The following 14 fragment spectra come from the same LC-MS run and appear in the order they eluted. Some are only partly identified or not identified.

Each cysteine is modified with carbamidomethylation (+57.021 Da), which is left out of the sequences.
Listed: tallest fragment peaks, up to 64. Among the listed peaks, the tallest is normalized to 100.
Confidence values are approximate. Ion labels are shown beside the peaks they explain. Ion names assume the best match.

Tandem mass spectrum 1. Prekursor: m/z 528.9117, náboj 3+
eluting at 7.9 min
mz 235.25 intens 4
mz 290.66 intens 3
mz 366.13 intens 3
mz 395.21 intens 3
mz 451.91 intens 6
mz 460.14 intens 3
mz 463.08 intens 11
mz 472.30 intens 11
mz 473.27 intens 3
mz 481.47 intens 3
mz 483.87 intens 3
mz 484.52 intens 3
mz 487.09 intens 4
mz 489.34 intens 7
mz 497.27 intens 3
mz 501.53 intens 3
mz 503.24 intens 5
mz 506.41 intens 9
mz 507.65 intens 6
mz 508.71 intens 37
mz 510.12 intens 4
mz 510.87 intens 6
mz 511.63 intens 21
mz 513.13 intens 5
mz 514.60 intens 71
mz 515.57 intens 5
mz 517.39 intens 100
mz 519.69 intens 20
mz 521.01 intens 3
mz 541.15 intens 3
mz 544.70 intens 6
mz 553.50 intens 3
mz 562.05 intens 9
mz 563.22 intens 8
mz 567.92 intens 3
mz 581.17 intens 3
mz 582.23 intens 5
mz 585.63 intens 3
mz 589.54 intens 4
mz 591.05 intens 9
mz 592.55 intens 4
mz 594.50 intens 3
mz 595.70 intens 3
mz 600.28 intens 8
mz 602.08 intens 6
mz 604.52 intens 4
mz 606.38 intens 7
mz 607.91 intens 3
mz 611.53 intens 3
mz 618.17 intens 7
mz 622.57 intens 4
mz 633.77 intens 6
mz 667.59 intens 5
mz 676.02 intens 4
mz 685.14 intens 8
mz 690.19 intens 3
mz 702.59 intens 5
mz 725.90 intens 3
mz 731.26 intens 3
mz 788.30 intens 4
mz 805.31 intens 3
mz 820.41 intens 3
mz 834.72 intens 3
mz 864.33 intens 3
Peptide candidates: no reliable match

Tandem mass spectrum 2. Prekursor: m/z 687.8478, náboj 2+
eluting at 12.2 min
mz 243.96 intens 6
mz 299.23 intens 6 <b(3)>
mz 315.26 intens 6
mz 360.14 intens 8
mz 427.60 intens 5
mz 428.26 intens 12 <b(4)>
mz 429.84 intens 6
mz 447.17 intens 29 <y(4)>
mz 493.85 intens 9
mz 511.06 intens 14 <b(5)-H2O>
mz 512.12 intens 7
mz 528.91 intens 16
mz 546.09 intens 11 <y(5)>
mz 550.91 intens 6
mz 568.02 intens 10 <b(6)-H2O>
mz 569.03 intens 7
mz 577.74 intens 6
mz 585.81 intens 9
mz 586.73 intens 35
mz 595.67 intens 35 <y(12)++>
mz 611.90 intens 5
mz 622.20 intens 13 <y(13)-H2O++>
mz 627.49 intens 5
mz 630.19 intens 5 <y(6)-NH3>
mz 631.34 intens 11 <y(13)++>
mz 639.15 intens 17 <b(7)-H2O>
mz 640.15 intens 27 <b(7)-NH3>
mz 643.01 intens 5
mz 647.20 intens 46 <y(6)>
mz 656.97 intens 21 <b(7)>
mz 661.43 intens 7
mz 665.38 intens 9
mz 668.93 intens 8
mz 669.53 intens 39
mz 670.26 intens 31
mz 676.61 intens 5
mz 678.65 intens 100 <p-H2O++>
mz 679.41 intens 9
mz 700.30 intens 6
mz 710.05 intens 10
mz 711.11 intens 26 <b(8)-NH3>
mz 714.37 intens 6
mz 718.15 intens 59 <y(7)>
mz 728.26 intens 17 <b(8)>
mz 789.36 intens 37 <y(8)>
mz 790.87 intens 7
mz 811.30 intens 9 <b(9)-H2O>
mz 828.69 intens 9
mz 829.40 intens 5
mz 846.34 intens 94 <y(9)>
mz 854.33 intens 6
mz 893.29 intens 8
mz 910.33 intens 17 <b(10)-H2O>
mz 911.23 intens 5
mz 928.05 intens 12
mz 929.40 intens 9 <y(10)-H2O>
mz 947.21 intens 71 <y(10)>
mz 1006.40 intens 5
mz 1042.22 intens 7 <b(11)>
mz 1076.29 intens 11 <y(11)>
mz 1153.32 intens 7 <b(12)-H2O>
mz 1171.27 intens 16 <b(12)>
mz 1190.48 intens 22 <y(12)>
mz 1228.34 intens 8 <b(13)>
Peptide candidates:
1. LANETGAATVNEGK 0.99
Mods: none; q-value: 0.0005; Protein's organism: Trichococcus patagoniensis; Residues the ladder does not order: none

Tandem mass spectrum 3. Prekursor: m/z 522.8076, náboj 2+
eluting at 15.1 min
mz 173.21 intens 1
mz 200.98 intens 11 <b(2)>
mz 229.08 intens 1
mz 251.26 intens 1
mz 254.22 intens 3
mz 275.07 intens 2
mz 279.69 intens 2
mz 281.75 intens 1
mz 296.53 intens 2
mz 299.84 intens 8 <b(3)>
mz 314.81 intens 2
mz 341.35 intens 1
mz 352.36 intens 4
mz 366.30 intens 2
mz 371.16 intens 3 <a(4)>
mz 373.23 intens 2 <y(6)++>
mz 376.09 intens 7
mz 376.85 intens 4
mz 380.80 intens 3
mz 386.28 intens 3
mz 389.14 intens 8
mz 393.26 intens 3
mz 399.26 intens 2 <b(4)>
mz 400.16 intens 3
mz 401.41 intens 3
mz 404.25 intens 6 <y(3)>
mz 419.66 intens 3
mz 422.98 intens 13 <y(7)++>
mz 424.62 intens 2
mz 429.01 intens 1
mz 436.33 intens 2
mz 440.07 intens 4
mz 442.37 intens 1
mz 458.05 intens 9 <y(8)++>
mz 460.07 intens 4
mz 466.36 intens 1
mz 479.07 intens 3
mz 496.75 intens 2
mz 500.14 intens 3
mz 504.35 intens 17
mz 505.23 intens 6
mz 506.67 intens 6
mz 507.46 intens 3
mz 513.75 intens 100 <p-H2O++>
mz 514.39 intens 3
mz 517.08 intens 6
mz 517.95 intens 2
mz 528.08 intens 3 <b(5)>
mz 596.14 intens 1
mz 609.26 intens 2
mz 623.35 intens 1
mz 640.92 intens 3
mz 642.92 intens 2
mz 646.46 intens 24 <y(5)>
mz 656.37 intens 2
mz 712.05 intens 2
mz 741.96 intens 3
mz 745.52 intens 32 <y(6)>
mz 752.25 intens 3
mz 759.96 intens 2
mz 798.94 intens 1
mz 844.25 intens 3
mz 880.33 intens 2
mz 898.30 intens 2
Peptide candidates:
1. EAVVEITRK 0.99
Mods: none; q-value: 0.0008; Protein's organism: Trichococcus patagoniensis; Residues the ladder does not order: T7-K9

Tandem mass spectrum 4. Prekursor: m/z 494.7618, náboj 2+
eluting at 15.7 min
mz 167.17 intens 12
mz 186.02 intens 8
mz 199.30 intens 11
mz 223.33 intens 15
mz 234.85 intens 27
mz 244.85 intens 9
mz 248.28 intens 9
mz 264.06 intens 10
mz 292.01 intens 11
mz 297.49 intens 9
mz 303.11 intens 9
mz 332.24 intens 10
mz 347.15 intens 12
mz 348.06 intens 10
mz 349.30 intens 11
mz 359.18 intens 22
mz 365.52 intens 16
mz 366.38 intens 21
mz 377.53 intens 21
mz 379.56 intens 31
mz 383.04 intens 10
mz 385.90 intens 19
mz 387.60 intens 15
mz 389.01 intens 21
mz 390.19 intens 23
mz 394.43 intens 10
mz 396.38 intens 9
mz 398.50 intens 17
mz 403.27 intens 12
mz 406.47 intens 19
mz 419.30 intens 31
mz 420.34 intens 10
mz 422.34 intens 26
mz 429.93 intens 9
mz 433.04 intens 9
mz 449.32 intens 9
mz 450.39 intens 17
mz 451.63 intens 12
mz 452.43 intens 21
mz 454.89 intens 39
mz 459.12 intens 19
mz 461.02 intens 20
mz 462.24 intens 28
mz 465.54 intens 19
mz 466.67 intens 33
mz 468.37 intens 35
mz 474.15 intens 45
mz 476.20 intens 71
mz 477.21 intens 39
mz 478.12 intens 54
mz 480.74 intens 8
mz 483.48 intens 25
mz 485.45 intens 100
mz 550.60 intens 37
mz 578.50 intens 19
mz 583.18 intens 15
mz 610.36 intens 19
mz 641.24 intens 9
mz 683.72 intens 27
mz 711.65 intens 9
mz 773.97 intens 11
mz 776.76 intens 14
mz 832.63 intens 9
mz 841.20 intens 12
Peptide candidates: no peptide assigned

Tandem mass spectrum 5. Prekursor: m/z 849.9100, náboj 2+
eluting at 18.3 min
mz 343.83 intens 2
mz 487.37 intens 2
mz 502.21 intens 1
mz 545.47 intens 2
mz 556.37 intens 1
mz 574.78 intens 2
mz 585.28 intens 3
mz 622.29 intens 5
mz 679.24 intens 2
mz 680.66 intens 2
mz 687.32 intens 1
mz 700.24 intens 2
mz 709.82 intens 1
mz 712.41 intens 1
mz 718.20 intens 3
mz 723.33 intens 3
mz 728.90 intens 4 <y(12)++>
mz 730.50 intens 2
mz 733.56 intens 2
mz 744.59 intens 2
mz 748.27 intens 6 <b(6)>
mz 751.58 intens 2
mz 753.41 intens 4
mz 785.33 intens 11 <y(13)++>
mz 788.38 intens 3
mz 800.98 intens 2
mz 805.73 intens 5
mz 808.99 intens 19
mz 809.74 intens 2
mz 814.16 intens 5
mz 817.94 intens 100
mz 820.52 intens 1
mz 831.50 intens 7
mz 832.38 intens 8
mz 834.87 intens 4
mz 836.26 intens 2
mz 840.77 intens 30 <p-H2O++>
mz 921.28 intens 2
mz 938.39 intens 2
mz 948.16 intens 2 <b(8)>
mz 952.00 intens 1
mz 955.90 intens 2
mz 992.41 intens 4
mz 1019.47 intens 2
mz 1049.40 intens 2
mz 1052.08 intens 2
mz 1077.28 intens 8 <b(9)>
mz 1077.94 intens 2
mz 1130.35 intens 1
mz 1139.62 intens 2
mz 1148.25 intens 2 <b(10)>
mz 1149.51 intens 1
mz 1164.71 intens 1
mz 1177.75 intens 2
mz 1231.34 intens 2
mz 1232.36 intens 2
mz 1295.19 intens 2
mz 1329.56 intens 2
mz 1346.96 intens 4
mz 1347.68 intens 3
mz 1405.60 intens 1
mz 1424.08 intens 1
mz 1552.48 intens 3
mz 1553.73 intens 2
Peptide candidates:
1. EIGRYEVTEAM(+15.99)QEK 0.99
Mods: oxidation on M11; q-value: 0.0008; Protein's organism: Trichococcus patagoniensis; Residues the ladder does not order: G3-E6, V7-T8, M11-K14

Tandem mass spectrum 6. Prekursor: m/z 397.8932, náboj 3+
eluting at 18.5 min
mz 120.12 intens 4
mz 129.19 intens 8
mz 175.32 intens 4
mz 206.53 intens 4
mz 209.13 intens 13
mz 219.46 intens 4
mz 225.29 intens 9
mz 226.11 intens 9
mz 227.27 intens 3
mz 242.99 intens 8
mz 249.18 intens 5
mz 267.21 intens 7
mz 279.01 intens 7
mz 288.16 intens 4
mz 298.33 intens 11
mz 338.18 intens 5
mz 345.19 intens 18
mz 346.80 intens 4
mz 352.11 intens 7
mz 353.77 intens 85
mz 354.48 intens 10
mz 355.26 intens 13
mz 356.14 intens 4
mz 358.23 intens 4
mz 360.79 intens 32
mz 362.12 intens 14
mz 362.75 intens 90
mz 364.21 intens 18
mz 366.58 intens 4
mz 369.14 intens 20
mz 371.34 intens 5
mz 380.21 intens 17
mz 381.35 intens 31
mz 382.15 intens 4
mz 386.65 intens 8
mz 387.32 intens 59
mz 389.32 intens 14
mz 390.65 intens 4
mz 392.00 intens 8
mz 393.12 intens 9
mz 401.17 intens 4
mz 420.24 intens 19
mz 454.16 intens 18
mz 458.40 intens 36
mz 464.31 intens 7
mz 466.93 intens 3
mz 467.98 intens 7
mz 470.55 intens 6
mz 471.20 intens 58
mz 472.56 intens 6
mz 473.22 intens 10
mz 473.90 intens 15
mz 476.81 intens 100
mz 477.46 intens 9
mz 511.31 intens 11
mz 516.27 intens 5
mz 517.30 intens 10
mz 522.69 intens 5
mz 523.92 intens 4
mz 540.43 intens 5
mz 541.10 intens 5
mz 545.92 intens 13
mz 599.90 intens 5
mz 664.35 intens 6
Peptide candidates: not identified

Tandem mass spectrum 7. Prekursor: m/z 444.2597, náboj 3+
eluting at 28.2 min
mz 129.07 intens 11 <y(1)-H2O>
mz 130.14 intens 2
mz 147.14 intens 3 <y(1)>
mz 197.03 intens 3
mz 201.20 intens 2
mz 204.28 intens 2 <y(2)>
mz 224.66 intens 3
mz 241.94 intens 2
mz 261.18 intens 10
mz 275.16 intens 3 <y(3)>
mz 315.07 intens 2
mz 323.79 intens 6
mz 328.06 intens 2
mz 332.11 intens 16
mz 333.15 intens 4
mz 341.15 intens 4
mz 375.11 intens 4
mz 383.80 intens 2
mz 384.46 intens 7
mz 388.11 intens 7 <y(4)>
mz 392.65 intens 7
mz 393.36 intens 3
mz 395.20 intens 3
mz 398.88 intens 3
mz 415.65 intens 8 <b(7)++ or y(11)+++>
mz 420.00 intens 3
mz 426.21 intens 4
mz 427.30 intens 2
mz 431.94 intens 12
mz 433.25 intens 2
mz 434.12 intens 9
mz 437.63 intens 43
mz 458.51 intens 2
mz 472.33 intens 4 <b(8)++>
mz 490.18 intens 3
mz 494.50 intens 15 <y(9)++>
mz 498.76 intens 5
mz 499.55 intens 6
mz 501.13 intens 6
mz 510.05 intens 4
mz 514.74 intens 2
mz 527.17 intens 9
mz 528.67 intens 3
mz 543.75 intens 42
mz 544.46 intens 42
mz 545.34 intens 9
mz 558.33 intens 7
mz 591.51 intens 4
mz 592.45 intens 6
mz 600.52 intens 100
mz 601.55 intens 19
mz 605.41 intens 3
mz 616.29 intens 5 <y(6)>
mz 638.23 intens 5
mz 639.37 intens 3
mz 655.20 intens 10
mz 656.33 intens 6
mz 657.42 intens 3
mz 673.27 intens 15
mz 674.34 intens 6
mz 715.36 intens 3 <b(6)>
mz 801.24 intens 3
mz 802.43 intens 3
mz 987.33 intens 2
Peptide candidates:
1. SKKELEDLLAGK 0.90
Mods: none; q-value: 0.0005; Protein's organism: Trichococcus patagoniensis; Residues the ladder does not order: S1-K3, E4-E6, D7-L8

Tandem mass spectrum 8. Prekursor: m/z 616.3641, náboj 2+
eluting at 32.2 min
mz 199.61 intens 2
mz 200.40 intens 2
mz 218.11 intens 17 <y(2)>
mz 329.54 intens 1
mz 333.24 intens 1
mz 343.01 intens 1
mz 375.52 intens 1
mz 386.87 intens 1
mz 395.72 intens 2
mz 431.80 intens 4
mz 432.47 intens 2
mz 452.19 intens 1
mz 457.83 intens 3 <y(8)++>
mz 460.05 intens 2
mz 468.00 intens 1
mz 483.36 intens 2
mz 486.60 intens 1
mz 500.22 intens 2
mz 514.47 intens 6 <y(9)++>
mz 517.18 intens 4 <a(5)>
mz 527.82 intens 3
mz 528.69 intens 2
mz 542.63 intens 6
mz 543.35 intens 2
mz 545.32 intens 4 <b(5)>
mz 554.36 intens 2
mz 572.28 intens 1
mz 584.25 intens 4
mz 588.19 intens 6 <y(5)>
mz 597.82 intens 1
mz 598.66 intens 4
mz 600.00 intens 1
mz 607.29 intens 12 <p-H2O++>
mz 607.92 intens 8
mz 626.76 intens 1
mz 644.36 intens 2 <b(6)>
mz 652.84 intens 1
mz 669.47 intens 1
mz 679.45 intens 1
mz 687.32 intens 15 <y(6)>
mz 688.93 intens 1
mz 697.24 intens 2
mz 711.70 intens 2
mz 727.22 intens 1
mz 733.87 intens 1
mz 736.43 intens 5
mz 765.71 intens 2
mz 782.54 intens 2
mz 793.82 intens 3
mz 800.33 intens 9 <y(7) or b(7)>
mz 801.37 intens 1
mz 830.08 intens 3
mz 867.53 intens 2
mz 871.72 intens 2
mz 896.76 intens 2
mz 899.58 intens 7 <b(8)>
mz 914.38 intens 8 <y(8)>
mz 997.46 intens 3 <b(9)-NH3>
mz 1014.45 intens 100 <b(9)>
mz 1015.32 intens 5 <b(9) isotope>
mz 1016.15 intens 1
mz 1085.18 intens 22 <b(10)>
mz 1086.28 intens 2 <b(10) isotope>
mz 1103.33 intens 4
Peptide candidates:
1. FGLNIVRVDAK 0.99
Mods: none; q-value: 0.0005; Protein's organism: Trichococcus patagoniensis; Residues the ladder does not order: F1-G2, N4-I5, R7-V8

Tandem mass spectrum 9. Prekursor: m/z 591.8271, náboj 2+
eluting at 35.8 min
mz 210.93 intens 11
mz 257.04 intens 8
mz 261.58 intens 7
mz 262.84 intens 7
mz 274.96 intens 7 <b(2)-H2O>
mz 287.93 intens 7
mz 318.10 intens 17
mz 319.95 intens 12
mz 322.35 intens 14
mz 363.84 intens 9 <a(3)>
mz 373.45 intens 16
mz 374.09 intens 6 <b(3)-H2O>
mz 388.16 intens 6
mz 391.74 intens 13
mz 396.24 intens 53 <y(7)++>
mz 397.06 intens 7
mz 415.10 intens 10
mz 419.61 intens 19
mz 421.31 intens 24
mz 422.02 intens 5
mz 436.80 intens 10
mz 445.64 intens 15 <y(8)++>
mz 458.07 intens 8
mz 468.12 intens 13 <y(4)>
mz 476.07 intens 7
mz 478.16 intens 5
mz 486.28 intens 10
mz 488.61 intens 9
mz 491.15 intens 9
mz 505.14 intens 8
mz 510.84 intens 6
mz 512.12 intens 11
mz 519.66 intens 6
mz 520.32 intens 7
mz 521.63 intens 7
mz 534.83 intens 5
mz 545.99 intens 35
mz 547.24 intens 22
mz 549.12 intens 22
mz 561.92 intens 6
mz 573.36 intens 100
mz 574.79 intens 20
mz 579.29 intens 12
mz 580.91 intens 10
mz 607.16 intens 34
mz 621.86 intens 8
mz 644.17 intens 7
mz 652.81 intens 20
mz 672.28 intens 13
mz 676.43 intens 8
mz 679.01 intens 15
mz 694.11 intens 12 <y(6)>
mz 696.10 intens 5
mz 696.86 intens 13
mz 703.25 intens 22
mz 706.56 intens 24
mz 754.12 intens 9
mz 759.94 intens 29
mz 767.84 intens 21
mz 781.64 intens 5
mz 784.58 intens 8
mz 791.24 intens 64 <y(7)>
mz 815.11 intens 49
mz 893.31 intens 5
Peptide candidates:
1. EYVPLLAYSK 0.85
Mods: none; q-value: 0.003; Protein's organism: Trichococcus patagoniensis; Residues the ladder does not order: E1-Y2, A7-K10

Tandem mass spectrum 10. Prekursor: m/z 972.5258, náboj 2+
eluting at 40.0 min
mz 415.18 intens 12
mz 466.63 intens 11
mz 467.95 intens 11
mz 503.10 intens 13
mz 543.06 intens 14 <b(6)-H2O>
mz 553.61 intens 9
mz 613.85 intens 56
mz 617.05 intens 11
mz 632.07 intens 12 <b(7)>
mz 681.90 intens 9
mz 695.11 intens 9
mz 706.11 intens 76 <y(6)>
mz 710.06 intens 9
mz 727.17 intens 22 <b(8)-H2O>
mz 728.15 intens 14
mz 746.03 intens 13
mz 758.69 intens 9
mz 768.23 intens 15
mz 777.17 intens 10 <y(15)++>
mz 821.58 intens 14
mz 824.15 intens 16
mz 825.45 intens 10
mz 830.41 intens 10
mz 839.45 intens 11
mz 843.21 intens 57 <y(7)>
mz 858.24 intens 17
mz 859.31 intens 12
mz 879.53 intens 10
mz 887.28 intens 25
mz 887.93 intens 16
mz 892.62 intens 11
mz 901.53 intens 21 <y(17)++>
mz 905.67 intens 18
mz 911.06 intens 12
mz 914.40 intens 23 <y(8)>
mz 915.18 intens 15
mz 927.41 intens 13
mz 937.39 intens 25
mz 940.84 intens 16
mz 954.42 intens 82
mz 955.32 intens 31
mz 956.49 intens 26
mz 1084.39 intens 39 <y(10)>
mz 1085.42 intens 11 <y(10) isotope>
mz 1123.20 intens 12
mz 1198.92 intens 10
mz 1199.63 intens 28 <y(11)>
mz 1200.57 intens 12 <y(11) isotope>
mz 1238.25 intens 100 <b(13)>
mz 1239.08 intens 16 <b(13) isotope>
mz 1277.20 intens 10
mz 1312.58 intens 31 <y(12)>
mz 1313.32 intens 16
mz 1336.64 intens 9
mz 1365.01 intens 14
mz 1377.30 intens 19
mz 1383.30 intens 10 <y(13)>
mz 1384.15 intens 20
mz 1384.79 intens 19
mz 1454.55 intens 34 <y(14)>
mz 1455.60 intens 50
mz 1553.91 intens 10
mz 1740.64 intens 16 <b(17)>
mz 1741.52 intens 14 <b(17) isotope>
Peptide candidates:
1. AAFTVAAIDLGAHPEYLGK 0.99
Mods: none; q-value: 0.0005; Protein's organism: Trichococcus patagoniensis; Residues the ladder does not order: F3-T4, L10-G11, P14-L17, G18-K19

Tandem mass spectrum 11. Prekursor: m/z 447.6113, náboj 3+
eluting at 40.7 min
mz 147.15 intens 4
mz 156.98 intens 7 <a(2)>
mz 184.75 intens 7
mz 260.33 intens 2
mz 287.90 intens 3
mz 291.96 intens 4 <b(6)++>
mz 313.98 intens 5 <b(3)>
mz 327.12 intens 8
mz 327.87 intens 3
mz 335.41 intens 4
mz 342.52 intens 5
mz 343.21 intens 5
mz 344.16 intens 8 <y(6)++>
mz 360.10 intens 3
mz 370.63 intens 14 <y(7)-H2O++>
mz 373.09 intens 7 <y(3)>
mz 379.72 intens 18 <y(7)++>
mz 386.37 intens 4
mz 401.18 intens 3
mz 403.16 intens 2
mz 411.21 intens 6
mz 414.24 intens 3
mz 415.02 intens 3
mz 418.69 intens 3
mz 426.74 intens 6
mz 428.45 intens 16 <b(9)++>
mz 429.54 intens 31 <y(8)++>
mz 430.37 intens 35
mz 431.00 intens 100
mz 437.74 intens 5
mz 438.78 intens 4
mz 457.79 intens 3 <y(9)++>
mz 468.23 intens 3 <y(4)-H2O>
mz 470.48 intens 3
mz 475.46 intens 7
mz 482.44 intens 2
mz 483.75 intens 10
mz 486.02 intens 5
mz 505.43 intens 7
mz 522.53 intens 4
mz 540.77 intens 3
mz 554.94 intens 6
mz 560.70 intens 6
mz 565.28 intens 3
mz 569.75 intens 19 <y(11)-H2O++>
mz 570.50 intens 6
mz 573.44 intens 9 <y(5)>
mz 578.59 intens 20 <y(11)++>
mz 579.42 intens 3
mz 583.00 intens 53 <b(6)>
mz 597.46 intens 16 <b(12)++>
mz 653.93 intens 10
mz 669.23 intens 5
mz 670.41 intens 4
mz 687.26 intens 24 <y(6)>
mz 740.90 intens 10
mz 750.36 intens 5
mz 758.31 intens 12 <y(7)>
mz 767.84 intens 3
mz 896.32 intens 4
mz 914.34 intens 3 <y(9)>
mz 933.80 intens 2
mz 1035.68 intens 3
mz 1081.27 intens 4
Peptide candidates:
1. AIELGVANSILIK 0.99
Mods: none; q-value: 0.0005; Protein's organism: Trichococcus patagoniensis; Residues the ladder does not order: A1-I2

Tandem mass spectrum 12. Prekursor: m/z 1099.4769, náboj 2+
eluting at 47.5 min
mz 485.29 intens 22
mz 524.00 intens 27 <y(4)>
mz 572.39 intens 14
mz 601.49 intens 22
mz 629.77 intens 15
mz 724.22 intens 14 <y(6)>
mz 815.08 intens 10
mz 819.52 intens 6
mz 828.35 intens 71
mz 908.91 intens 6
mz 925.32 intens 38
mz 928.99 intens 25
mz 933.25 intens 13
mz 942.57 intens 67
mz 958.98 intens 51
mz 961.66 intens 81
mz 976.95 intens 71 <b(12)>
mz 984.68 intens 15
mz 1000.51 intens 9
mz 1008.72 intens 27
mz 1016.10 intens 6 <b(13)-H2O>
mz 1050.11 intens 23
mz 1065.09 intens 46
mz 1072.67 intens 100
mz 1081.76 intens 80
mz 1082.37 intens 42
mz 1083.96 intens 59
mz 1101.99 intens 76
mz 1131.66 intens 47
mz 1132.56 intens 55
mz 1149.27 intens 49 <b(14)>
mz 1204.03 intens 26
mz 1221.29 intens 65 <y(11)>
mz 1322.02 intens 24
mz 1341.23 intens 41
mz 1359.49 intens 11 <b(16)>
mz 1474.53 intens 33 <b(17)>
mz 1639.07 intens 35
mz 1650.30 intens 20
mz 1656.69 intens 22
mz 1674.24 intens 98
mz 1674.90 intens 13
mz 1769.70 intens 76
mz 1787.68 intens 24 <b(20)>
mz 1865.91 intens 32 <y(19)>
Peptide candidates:
1. MGGSGNGGSGNTGDPLDSILNDY 0.90
Mods: none; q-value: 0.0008; Protein's organism: Trichococcus patagoniensis; Residues the ladder does not order: M1-S4, G5-T12, G13-D14, P15-L16, S18-I19, N21-Y23

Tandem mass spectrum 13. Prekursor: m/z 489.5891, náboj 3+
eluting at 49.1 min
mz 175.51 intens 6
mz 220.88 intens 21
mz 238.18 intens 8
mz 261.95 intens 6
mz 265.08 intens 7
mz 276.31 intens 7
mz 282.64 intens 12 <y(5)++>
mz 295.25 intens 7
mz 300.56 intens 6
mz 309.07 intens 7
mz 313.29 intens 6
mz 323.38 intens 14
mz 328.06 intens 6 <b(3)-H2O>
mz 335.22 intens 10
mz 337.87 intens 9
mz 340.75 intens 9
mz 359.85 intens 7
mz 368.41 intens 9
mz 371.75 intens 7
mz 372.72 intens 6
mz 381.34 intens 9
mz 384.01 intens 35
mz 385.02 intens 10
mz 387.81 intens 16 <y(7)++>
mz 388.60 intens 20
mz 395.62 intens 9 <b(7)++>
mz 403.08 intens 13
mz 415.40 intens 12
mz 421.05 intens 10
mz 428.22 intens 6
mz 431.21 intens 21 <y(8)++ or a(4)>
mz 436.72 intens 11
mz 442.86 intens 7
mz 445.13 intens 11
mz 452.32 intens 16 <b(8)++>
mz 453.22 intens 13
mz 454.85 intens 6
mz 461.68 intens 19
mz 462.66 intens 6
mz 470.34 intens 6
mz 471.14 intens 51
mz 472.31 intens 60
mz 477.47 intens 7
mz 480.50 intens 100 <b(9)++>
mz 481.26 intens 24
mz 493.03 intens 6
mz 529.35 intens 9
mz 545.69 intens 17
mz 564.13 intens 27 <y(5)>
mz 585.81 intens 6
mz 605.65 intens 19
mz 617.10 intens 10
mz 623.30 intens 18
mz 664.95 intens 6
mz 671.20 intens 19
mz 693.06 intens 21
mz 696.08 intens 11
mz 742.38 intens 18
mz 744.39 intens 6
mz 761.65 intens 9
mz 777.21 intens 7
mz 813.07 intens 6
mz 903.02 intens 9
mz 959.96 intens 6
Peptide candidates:
1. MVDLFSPIGFGQR 0.90
Mods: none; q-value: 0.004; Protein's organism: Trichococcus patagoniensis; Residues the ladder does not order: M1-S6, F10-R13

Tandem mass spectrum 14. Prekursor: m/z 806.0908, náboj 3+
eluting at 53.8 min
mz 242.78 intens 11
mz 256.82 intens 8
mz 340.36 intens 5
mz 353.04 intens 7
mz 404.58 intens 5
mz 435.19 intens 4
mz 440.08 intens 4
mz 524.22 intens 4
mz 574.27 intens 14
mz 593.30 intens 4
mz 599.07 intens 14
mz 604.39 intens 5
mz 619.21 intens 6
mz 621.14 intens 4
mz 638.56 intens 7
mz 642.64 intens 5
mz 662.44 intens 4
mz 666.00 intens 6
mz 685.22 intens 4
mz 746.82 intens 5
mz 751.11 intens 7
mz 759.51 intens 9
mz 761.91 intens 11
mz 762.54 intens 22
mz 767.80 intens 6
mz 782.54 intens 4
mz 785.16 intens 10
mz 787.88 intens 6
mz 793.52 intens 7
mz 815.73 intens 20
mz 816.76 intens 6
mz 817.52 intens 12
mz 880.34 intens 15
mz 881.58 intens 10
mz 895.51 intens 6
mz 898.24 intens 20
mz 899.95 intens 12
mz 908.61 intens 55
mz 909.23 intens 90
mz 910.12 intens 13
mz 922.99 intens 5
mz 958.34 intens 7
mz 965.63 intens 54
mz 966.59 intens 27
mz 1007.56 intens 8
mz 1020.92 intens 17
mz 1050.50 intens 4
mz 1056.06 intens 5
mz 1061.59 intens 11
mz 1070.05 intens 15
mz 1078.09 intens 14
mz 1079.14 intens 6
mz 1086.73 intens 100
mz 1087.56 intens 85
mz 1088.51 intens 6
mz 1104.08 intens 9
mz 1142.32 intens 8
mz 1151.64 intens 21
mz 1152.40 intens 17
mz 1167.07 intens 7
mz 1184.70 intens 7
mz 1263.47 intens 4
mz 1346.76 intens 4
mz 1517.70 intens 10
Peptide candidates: none found

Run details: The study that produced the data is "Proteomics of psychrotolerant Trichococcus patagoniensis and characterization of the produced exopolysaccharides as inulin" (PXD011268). The specimen is from Trichococcus patagoniensis. Recorded for this sample: strain: DSM 18806T; material: cells; treatment: growth at 30 °C; extract: French press lysate, in-gel tryptic digest; fraction: gel slice b. Proteins were subjected to digestion with trypsin. Run on LTQ Orbitrap, fragmented with CID. Low-resolution MS/MS; allow 0.5 m/z on fragment masses.